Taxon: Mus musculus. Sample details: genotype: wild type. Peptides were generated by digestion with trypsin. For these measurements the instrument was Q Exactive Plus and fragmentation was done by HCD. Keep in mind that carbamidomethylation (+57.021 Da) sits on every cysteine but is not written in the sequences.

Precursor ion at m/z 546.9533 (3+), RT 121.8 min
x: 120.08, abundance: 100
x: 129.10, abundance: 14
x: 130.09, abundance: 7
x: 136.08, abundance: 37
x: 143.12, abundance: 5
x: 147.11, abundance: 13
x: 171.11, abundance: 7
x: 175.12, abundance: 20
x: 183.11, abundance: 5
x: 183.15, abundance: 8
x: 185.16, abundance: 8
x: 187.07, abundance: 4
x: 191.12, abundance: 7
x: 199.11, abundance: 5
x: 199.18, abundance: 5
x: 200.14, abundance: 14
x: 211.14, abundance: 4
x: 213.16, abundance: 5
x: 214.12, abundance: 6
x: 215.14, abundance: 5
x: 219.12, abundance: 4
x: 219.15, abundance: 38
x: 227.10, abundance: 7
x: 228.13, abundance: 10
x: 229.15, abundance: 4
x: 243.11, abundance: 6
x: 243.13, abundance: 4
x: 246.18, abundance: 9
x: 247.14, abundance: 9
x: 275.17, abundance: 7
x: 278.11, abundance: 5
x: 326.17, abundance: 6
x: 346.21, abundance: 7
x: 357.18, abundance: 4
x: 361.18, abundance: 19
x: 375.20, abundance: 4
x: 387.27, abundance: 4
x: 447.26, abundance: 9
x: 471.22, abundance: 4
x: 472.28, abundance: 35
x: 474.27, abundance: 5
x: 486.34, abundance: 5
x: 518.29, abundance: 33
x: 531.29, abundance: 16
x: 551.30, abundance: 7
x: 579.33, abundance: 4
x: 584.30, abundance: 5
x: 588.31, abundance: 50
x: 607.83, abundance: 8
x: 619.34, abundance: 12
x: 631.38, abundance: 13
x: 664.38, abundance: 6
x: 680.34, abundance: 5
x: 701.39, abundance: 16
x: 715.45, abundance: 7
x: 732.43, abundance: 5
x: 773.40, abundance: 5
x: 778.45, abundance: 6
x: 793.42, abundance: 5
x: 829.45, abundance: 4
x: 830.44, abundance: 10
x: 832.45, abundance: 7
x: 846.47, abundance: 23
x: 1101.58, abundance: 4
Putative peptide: INQEVYNFLATAGAK [99%]
PTMs: none
Elemental formula: C74H115N19O23
Calculated mass: 1637.8413 Da
Mass error: -2.0 ppm
Source protein: Aconitate hydratase, mitochondrial (Aco2, Q99KI0)
Location: 146-160
Species: Mus musculus
Specificity: one end was not made by the enzyme
Interpreted peaks:
x: 120.08, abundance: 100, ion: imm F
x: 129.10, abundance: 14, ion: y(1)-H2O
x: 130.09, abundance: 7, ion: y(1)-NH3
x: 136.08, abundance: 37, ion: imm Y
x: 143.12, abundance: 5, ion: unassigned
x: 147.11, abundance: 13, ion: y(1)
x: 171.11, abundance: 7, ion: unassigned
x: 175.12, abundance: 20, ion: unassigned
x: 183.11, abundance: 5, ion: unassigned
x: 183.15, abundance: 8, ion: unassigned
x: 185.16, abundance: 8, ion: unassigned
x: 187.07, abundance: 4, ion: unassigned
x: 191.12, abundance: 7, ion: unassigned
x: 199.11, abundance: 5, ion: unassigned
x: 199.18, abundance: 5, ion: unassigned
x: 200.14, abundance: 14, ion: a(2)
x: 211.14, abundance: 4, ion: unassigned
x: 213.16, abundance: 5, ion: unassigned
x: 214.12, abundance: 6, ion: unassigned
x: 215.14, abundance: 5, ion: unassigned
x: 219.12, abundance: 4, ion: unassigned
x: 219.15, abundance: 38, ion: unassigned
x: 227.10, abundance: 7, ion: unassigned
x: 228.13, abundance: 10, ion: b(2)
x: 229.15, abundance: 4, ion: unassigned
x: 243.11, abundance: 6, ion: unassigned
x: 243.13, abundance: 4, ion: unassigned
x: 246.18, abundance: 9, ion: unassigned
x: 247.14, abundance: 9, ion: unassigned
x: 275.17, abundance: 7, ion: y(3)
x: 278.11, abundance: 5, ion: unassigned
x: 326.17, abundance: 6, ion: unassigned
x: 346.21, abundance: 7, ion: y(4)
x: 357.18, abundance: 4, ion: QEV internal
x: 361.18, abundance: 19, ion: unassigned
x: 375.20, abundance: 4, ion: NFL internal
x: 387.27, abundance: 4, ion: unassigned
x: 447.26, abundance: 9, ion: y(5)
x: 471.22, abundance: 4, ion: NQEV internal
x: 472.28, abundance: 35, ion: unassigned
x: 474.27, abundance: 5, ion: unassigned
x: 486.34, abundance: 5, ion: unassigned
x: 518.29, abundance: 33, ion: y(6)
x: 531.29, abundance: 16, ion: unassigned
x: 551.30, abundance: 7, ion: unassigned
x: 579.33, abundance: 4, ion: unassigned
x: 584.30, abundance: 5, ion: b(5)
x: 588.31, abundance: 50, ion: unassigned
x: 607.83, abundance: 8, ion: unassigned
x: 619.34, abundance: 12, ion: unassigned
x: 631.38, abundance: 13, ion: y(7)
x: 664.38, abundance: 6, ion: unassigned
x: 680.34, abundance: 5, ion: unassigned
x: 701.39, abundance: 16, ion: unassigned
x: 715.45, abundance: 7, ion: unassigned
x: 732.43, abundance: 5, ion: unassigned
x: 773.40, abundance: 5, ion: unassigned
x: 778.45, abundance: 6, ion: y(8)
x: 793.42, abundance: 5, ion: unassigned
x: 829.45, abundance: 4, ion: unassigned
x: 830.44, abundance: 10, ion: unassigned
x: 832.45, abundance: 7, ion: unassigned
x: 846.47, abundance: 23, ion: unassigned
x: 1101.58, abundance: 4, ion: unassigned